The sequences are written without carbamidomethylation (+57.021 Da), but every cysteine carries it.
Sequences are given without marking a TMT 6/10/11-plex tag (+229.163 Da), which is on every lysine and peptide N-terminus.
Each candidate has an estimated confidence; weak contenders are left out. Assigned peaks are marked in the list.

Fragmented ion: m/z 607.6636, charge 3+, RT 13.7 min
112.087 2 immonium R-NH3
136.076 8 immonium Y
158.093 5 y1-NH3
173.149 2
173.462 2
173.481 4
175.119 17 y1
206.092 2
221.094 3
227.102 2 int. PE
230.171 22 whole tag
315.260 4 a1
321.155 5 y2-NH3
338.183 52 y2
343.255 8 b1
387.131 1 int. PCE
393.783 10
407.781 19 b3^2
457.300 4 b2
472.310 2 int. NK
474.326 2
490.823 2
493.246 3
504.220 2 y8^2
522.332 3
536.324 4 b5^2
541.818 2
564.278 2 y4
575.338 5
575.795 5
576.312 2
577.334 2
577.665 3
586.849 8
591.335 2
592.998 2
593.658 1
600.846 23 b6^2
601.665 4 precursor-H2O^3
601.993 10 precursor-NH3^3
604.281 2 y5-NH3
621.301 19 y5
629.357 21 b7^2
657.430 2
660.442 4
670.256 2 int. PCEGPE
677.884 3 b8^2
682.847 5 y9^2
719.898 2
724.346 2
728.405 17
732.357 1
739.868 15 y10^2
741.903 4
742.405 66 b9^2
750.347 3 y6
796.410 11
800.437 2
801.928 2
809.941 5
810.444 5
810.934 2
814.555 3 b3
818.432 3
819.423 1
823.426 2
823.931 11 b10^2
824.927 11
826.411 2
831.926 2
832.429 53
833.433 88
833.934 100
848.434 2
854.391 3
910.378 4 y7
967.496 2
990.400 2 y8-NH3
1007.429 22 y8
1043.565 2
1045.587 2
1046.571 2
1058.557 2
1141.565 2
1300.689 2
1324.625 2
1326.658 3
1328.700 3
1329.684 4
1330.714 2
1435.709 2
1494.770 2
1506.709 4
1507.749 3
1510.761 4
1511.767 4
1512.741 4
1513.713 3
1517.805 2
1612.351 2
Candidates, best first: {"LNKPCEGPEYR": 0.99}
Modifications: only the fixed ones
Formula: C74[13C]8H131N19[15N]2O23S
Monoisotopic mass: 1819.9656 Da
Intensity explained: 46%
Source protein: PAS domain-containing protein (CHLRE_08g362100v5, A0A2K3DGM5)
Protein positions: 2546-2556

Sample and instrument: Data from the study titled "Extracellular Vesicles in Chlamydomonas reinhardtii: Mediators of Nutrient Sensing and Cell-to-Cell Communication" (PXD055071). The specimen is from Chlamydomonas reinhardtii. The study examines extracellular vesicles released by the green microalga Chlamydomonas reinhardtii at different growth stages and under nitrogen depletion. EV proteomes were compared across logarithmic growth, nitrogen depletion and plateau (stationary) stage cultures, each in triplicate. Experimental condition: material: extracellular vesicles from culture medium. The peptides come from proteins digested with trypsin. Fragmentation by HCD; spectra measured on Orbitrap Fusion.